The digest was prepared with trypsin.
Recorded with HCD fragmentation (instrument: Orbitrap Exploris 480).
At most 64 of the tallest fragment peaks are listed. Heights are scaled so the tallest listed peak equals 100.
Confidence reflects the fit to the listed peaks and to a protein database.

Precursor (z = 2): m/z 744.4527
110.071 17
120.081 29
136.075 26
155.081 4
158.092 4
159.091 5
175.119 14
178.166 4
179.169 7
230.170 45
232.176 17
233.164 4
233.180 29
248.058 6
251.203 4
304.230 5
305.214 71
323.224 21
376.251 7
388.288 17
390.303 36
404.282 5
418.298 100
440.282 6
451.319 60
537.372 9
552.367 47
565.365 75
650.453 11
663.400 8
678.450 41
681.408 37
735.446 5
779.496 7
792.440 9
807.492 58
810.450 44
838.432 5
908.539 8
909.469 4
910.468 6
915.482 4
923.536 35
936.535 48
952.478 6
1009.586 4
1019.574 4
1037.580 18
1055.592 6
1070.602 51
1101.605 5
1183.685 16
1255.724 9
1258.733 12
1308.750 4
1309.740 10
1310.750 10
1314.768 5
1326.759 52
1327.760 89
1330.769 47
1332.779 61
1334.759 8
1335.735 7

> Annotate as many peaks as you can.
451.319 [y(1)+ +K(tmtpro)], 552.367 [y(2)+ +T], 681.408 [y(3)+ +E], 810.450 [y(4)+ +E], 923.536 [y(5)+ +L], 1070.602 [y(6)+ +F], 418.298 [b(1)+ +(tmtpro)-L], 565.365 [b(2)+ +F], 678.450 [b(3)+ +L], 807.492 [b(4)+ +E], 936.535 [b(5)+ +E], 1037.580 [b(6)+ +T], 663.400 [y(3)-H2O+], 792.440 [y(4)-H2O+], 1019.574 [b(6)-H2O+], 390.303 [a(1)+], 537.372 [a(2)+], 650.453 [a(3)+], 779.496 [a(4)+], 908.539 [a(5)+], 1009.586 [a(6)+], 735.446 [prec-H2O++], 120.081 [immonium F], 305.214 [cleaved tag]

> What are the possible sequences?
(tmtpro)-LFLEETK(tmtpro)
Assignment confidence: 0.99

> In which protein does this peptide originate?
Apolipoprotein B-100 (APOB, P04114), residues 2468 to 2474.